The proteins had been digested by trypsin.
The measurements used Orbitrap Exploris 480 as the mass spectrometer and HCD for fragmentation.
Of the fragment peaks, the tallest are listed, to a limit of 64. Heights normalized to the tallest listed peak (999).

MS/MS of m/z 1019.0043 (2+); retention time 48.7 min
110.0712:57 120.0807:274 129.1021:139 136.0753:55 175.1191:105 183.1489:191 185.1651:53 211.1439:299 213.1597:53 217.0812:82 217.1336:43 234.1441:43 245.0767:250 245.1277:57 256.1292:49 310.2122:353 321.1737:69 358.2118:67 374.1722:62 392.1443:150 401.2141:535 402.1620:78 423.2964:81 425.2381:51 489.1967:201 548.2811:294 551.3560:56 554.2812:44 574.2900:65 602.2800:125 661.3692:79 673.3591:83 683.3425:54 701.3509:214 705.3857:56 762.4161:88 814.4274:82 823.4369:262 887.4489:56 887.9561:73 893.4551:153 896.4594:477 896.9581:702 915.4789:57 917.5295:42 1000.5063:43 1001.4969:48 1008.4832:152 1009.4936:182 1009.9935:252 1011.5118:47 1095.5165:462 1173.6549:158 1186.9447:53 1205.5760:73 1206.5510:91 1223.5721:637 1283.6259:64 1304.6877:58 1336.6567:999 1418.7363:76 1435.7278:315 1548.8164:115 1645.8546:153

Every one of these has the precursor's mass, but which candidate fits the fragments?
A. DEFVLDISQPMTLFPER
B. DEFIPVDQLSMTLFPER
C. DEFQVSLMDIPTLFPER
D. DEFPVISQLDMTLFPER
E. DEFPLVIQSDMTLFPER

(E)
Matched b and y ions per candidate: 12 for A, 15 for B, 11 for C, 16 for D and 21 for E.

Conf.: very strong, 99%
Peak labels: 175.1191 (y1) | 401.2141 (y3) | 548.2811 (y4) | 661.3692 (y5) | 762.4161 (y6) | 893.4551 (y7) | 1008.4832 (y8) | 1095.5165 (y9) | 1223.5721 (y10) | 1336.6567 (y11) | 1435.7278 (y12) | 1548.8164 (y13) | 1645.8546 (y14) | 823.4369 (y14 2+) | 896.9581 (y15 2+) | 245.0767 (b2) | 392.1443 (b3) | 489.1967 (b4) | 602.2800 (b5) | 701.3509 (b6) | 814.4274 (b7) | 1205.5760 (y10-H2O) | 1206.5510 (y10-NH3) | 887.9561 (y15-H2O 2+) | 683.3425 (b6-H2O) | 1011.5118 (b9-H2O) | 217.0812 (a2) | 574.2900 (a5) | 673.3591 (a6) | 1009.9935 (parent-H2O 2+) | 183.1489 (int(PL-CO)) | 185.1651 (int(LV-CO)) | 211.1439 (int(PL)) | 213.1597 (int(LV)) | 217.1336 (int(FP-CO)) | 245.1277 (int(FP)) | 310.2122 (int(PLV)) | 358.2118 (int(FPL)) | 374.1722 (int(EFP)) | 423.2964 (int(PLVI)) | 551.3560 (int(PLVIQ)) | 120.0807 (imm. F) | 1009.4936 (y8 13C)